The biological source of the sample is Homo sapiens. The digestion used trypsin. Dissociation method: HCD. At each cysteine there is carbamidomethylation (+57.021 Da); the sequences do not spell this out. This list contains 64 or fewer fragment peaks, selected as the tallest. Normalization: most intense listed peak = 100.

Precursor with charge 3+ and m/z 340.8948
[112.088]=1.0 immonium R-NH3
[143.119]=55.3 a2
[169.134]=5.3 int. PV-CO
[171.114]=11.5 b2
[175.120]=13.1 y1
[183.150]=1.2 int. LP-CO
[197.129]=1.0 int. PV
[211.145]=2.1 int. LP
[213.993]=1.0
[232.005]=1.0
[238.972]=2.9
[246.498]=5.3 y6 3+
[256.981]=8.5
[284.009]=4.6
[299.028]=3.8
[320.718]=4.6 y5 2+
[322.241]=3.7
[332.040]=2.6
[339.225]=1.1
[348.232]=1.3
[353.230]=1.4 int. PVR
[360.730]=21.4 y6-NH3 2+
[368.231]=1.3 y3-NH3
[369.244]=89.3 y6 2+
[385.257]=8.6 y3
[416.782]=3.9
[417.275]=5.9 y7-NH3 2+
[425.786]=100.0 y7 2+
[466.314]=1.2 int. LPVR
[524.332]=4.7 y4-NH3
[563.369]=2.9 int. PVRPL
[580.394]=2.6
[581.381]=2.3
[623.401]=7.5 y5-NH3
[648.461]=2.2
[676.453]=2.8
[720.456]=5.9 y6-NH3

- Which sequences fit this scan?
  {"GILPVRPLR": "99%"}